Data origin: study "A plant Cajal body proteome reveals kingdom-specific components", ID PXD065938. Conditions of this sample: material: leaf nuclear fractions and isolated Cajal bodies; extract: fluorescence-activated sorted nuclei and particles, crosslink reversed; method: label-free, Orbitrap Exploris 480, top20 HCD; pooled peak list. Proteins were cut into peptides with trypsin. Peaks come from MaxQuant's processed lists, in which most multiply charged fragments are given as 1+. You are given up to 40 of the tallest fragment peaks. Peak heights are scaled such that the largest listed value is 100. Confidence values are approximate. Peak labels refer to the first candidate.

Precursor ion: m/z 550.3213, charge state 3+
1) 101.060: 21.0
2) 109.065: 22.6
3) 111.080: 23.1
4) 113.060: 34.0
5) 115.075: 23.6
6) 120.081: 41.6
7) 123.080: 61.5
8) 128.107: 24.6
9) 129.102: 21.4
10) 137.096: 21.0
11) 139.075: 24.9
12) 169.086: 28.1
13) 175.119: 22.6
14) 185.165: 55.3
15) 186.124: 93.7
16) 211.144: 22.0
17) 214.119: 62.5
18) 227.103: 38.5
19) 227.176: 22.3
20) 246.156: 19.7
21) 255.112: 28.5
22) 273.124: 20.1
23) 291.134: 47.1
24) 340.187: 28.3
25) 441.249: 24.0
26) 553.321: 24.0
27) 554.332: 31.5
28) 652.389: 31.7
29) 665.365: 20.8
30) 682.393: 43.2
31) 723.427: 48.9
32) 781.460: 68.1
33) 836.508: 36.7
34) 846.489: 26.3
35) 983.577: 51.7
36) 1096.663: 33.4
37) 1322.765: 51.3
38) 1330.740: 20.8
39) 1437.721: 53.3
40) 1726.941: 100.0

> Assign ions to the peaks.
a2 186.124
b2 214.119
y9 983.577
y12 1322.765
y7 723.427
imm. F 120.081
y8 836.508
y10 1096.663
y6 652.389
LPE internal 340.187
y5 553.321
y1 175.119

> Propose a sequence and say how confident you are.
NVLPEIFLAVAHAVR
Confidence: very strong, 98%

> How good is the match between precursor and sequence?
Computed m/z 550.3226, giving -2.4 ppm error.

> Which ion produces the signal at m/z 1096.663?
Peak m/z 1096.663 -> y10: the last 10 residues (IFLAVAHAVR), charge 1+.

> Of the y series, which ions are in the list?
y1, y5, y6, y7, y8, y9, y10 and y12.

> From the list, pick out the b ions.
b2.